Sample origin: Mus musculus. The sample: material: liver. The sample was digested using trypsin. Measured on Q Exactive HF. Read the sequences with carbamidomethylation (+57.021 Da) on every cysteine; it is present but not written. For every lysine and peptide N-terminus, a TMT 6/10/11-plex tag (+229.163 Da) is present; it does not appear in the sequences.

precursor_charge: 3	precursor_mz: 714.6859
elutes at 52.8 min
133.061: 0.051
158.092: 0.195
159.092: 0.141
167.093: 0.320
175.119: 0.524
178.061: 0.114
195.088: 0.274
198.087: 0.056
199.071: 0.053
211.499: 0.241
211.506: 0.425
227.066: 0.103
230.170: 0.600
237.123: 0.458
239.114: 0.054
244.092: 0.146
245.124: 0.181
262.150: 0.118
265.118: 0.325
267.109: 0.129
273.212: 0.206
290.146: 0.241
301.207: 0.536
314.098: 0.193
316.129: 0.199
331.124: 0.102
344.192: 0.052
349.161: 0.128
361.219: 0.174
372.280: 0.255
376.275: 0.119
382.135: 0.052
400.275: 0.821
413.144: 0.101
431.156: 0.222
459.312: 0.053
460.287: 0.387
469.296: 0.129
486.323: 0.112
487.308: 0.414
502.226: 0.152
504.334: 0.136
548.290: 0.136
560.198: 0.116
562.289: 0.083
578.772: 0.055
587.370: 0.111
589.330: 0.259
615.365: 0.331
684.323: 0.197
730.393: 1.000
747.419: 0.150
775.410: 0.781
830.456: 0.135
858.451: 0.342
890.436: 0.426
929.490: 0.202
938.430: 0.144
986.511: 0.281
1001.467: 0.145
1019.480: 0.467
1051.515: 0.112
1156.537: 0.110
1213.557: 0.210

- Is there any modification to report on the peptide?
  Negative.

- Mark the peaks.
  730.393 = b5; 400.275 = b2; 775.410 = y6; 230.170 = whole tag; 301.207 = b1; 175.119 = y1; 1019.480 = y8; 890.436 = y7; 487.308 = b3; 460.287 = y4; 858.451 = b6; 615.365 = b4; 167.093 = int(GH-CO); 986.511 = b8; 195.088 = int(GH); 589.330 = y5; 372.280 = a2; 431.156 = int(EDW); 1213.557 = y10; 273.212 = a1; 929.490 = b7; 316.129 = int(WE); 684.323 = b11^2; 158.092 = y1-NH3; 245.124 = y2-NH3; 361.219 = y3; 244.092 = int(QD); 1001.467 = y8-H2O; 159.092 = immonium W; 830.456 = a6; 469.296 = b3-H2O; 267.109 = int(HE); 262.150 = y2; 560.198 = int(EDWE); 587.370 = a4; 1156.537 = y9; 331.124 = int(SQD); 413.144 = int(EDW-H2O); 562.289 = b9^2; 578.772 = y9^2; 239.114 = int(HE-CO); 459.312 = a3; 344.192 = y3-NH3; 382.135 = int(HED)

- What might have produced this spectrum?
  AVSQDQAGHEDWEVVSR
Reliability: high
Not ruled out: none

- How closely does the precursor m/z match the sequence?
  That is an error of +0.8 ppm, since the calculated m/z is 714.6853.

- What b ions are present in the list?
  b1, b2, b3, b4, b5, b6, b7, b8, b9 and b11.

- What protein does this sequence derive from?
  Starch-binding domain-containing protein 1 (Stbd1, Q8C7E7), residues 177 to 193.